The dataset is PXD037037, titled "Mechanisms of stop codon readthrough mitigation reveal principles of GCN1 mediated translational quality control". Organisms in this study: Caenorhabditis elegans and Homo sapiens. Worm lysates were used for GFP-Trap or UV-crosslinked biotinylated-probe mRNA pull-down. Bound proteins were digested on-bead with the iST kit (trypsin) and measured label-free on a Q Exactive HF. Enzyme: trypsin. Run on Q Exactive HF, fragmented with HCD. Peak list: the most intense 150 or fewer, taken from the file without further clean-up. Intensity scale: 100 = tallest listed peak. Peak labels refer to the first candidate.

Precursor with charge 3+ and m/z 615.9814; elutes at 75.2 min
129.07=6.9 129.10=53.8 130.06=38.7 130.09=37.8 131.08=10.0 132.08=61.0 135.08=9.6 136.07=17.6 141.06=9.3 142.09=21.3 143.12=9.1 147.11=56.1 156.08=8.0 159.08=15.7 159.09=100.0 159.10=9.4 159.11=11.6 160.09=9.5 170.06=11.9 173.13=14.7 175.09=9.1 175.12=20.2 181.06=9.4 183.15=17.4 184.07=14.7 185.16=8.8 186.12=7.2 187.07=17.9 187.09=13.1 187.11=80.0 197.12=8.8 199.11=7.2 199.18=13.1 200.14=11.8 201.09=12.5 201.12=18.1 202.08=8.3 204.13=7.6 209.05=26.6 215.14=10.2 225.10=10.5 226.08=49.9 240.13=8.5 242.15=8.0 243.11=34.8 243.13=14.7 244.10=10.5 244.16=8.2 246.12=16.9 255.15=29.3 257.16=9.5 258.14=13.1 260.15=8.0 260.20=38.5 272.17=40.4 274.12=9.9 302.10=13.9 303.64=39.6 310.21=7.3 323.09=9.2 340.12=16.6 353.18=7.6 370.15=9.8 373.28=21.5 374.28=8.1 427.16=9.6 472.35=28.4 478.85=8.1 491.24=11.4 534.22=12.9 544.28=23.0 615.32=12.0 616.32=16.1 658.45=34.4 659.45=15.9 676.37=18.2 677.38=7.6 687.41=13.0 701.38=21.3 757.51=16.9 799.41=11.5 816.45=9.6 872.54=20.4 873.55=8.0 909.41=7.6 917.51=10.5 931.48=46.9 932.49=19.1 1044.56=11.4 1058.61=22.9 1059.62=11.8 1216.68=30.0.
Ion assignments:
m/z 129.10: y1-H2O
m/z 130.09: y1-NH3
m/z 147.11: y1
m/z 159.09: imm W
m/z 160.09: imm W M+1
m/z 225.10: b2-H2O
m/z 226.08: b2-NH3
m/z 243.11: b2
m/z 260.20: y2
m/z 302.10: int. GED
m/z 340.12: b3-NH3
m/z 373.28: y3
m/z 374.28: y3 M+1
m/z 427.16: b4-NH3
m/z 472.35: y4
m/z 658.45: y5
m/z 757.51: y6
m/z 872.54: y7
m/z 873.55: y7 M+1
m/z 1058.61: y9
m/z 1216.68: y11
Likeliest peptide: NQNSWGTGEDVK[+58.0055]VILK
P(correct): 75%
Not ruled out: something else 25%
Neutral mass: 1844.922 Da